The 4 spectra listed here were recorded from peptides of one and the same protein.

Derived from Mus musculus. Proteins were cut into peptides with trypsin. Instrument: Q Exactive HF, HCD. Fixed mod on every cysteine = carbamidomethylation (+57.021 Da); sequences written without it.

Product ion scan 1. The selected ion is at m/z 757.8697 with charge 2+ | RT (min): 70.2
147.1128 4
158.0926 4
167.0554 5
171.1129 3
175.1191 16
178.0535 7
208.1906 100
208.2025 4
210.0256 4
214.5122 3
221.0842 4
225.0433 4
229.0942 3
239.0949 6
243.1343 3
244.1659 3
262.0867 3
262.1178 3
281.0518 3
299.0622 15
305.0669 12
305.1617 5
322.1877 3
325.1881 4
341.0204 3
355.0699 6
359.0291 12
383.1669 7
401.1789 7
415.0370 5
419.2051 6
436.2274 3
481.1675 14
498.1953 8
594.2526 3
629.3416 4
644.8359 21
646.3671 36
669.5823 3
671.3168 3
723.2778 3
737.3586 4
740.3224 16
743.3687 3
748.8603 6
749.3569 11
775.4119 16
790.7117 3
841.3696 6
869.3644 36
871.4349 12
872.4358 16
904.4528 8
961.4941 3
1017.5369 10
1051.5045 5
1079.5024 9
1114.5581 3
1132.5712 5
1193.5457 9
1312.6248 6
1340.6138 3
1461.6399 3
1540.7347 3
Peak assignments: 175.1191 [y1 +R], 322.1877 [y2 +F], 436.2274 [y3 +N], 646.3671 [y5 +PI], 775.4119 [y6 +E], 904.4528 [y7 +E], 1017.5369 [y8 +L], 1132.5712 [y9 +D], 644.8359 [y10²⁺ +R], 383.1669 [b3 +(pyro)-QDR], 498.1953 [b4 +D], 740.3224 [b6 +LE], 869.3644 [b7 +E], 1079.5024 [b9 +PI], 1193.5457 [b10 +N], 1340.6138 [b11 +F], 158.0926 [y1-NH3], 305.1617 [y2-NH3], 419.2051 [y3-NH3], 629.3416 [y5-NH3], 1114.5581 [y9-H2O], 481.1675 [b4-NH3], 594.2526 [b5-NH3], 841.3696 [a7], 1051.5045 [a9], 1312.6248 [a11], 748.8603 [precursor-H2O²⁺], 749.3569 [precursor-NH3²⁺], 243.1343 [internal-LE], 262.1178 [internal-NF], 325.1881 [internal-PIN]
Candidate peptides:
  (pyro)-QDRDLEEPINFR: 99%

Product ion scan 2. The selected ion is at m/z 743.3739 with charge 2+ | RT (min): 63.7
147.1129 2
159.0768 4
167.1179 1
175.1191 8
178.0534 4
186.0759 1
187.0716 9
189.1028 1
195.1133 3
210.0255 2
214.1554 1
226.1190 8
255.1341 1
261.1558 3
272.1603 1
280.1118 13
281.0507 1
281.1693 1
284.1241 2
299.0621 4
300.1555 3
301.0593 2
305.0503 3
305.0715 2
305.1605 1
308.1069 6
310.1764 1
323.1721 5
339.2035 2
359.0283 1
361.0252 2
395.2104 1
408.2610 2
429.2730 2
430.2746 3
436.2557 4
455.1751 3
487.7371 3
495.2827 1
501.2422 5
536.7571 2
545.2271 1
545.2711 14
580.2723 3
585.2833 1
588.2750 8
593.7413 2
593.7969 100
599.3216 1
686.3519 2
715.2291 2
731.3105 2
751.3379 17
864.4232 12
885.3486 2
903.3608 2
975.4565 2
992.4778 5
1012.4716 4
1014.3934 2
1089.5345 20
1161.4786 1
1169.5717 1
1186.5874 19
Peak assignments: 175.1191 [y1 +R], 501.2422 [y4 +PND], 588.2750 [y5 +S], 751.3379 [y6 +Y], 864.4232 [y7 +I], 992.4778 [y8 +Q], 1089.5345 [y9 +P], 545.2711 [y9²⁺], 1186.5874 [y10 +P], 593.7969 [y10²⁺], 187.0716 [b2 +DA], 300.1555 [b3 +L], 975.4565 [y8-NH3], 487.7371 [y8-H2O²⁺], 536.7571 [y9-NH3²⁺], 585.2833 [y10-NH3²⁺], 159.0768 [a2], 272.1603 [a3], 167.1179 [internal-PP-CO], 195.1133 [internal-PP], 226.1190 [internal-PQ], 323.1721 [internal-PPQ], 339.2035 [internal-PQI], 436.2557 [internal-LPPQ], 599.3216 [internal-PPQIY], 686.3519 [internal-PPQIYS]
Candidate peptides:
  DALPPQIYSPNDR: 99%

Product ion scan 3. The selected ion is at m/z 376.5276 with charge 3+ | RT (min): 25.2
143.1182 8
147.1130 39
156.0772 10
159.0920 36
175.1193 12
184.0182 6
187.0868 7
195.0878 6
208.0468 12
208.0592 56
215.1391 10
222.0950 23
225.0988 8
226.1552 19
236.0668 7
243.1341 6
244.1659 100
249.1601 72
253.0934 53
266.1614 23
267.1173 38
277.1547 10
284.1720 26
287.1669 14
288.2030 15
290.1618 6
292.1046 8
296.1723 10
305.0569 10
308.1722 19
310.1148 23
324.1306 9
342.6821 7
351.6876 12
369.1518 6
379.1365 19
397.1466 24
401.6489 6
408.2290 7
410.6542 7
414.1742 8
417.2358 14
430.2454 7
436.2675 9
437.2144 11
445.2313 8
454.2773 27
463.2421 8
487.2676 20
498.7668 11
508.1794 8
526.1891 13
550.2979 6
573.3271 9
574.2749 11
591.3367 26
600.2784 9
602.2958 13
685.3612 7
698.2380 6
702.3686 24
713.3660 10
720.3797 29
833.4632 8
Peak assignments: 147.1130 [y1 +K], 284.1720 [y2 +H], 454.2773 [y4 +GI], 591.3367 [y5 +H], 296.1723 [y5²⁺], 720.3797 [y6 +E], 833.4632 [y7 +I], 417.2358 [y7²⁺], 498.7668 [y8²⁺ +Y], 266.1614 [y2-H2O], 436.2675 [y4-H2O], 702.3686 [y6-H2O], 351.6876 [y6-H2O²⁺], 408.2290 [y7-H2O²⁺], 267.1173 [a2], 308.1722 [internal-HGI], 324.1306 [internal-EHG], 437.2144 [internal-IEHG], 445.2313 [internal-HGIH]
Candidate peptides:
  MYIEHGIHK: 99%

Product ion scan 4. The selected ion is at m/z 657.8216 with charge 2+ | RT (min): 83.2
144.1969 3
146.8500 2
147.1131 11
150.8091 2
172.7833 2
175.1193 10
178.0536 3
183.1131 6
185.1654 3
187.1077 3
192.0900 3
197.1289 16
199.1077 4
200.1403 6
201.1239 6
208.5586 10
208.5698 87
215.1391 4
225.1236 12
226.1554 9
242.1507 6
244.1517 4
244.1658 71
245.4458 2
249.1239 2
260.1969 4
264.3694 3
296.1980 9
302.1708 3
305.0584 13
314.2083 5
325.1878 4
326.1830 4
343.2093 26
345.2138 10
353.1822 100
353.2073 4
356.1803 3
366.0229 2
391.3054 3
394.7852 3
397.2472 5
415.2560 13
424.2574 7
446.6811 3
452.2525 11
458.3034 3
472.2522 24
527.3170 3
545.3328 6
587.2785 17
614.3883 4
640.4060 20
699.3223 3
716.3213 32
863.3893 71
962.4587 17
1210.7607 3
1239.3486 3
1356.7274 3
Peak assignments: 175.1193 [y1 +R], 343.2093 [y3 +PA], 472.2522 [y4 +E], 587.2785 [y5 +D], 716.3213 [y6 +E], 863.3893 [y7 +F], 962.4587 [y8 +V], 225.1236 [b2 +(pyro)-QI], 353.1822 [b3 +Q], 452.2525 [b4 +V], 326.1830 [y3-NH3], 197.1289 [a2], 325.1878 [a3], 424.2574 [a4], 242.1507 [internal-IQ]
Candidate peptides:
  (pyro)-QIQVFEDEPAR: 99%

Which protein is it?
Interleukin-1 receptor accessory protein (Il1rap, Q61730).

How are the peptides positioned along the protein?
QIQVFEDEPAR (34-44), QDRDLEEPINFR (75-86), MYIEHGIHK (149-157), DALPPQIYSPNDR (239-251).

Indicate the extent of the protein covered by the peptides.
Covered: 45 of 570 residues = 8%.